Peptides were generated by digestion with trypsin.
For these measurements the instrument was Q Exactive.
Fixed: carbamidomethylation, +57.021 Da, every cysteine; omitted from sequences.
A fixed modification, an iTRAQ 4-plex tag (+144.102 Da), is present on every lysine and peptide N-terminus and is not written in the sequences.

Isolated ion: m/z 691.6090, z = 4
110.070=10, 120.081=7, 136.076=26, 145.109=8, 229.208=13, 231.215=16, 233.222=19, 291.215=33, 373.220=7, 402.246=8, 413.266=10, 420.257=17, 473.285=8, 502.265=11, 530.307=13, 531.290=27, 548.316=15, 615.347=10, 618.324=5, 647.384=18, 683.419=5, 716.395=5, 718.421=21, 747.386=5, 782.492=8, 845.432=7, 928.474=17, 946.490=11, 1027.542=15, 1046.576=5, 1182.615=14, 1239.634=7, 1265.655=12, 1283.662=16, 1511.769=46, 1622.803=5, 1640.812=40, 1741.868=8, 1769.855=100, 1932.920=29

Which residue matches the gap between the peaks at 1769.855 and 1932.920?
A difference of 163.065 is observed; it matches tyrosine (Y), residue mass 163.063.

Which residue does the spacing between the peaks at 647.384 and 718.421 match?
The separation is 71.037, consistent with alanine (A) at residue mass 71.037.

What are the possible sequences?
LDELTETVHTLDEEYIAVQEK
How sure: confident, 99%

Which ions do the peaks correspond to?
y1 +K 291.215, y2 +E 420.257, y3 +Q 548.316, y4 +V 647.384, y5 +A 718.421, b2 +LD 373.220, b3 +E 502.265, b4 +L 615.347, b5 +T 716.395, b6 +E 845.432, b7 +T 946.490, b9 +VH 1182.615, b10 +T 1283.662, b12 +LD 1511.769, b13 +E 1640.812, b14 +E 1769.855, b15 +Y 1932.920, y2-H2O 402.246, y3-H2O 530.307, y3-NH3 531.290, b7-H2O 928.474, b8-H2O 1027.542, b10-H2O 1265.655, b12-H2O++ 747.386, b13-H2O 1622.803, a14 1741.868, imm(H) 110.070, imm(Y) 136.076, whole tag 145.109

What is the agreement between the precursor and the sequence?
Error in ppm: -1.3 (calculated m/z 691.6099).